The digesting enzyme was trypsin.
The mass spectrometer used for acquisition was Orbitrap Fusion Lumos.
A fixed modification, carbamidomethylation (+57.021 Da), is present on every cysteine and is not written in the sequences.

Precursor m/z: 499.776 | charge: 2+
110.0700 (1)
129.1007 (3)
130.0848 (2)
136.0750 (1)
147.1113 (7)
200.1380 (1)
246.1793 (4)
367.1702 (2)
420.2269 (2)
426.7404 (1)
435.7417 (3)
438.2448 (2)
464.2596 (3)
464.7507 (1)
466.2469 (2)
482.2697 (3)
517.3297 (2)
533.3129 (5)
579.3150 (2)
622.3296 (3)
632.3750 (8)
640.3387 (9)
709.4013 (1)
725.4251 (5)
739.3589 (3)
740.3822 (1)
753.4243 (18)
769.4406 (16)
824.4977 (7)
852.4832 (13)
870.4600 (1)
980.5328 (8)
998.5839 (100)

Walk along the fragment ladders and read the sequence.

The precursor appears at m/z 499.776 with charge 2+; its neutral mass is 997.537 Da.

y series, reading in from the C-terminus, initial value water plus a proton (19.018):
y1 147.1113: +128.0935 = K
y3 420.2269: +273.1156 = a mass that would fit C(+57.02) + L/I, or S + W
y4 533.3129: +113.0860 = L/I
y5 632.3750: +99.0621 = V
y6 769.4406: +137.0656 = H
Beyond the last y ion, up to the whole peptide (MH+): 229.10 = a mass that would fit Q + T

b ions: N-terminus first, starting mass one proton (1.007):
b? 367.1702: +366.1629 = residues not identified by this step
b? 466.2469: +99.0767 = V
b? 579.3150: +113.0681 = L/I
b? 739.3589: +160.0439 = C(+57.02)
The gap from the last b ion to the whole peptide (MH+, less water) is 241.18, which corresponds to a mass that would fit K + L/I

Given the precursor mass, the b ion at 739.3589 and the y ion at 147.1113 break bonds that are 113.08 apart: L/I

These singly charged ions give only part of the sequence: <229.10>HVLCLK. L = Leu or Ile.

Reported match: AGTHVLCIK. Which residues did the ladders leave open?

Gap 229.10 -> AGT (229.106)
Peptide mass: 997.538 Da (calculated).

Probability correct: 99%
Annotated peaks: 147.11 = y1 +K | 420.23 = y3 +CI | 533.31 = y4 +L | 632.38 = y5 +V | 769.44 = y6 +H | 435.74 = y7²⁺ +T | 464.26 = y8²⁺ +G | 367.17 = b4 | 466.25 = b5 +V | 579.32 = b6 +L | 739.36 = b7 +C | 129.10 = y1-H2O | 130.08 = y1-NH3 | 852.48 = y7-H2O | 426.74 = y7-H2O²⁺ | 438.24 = a5 | 110.07 = imm H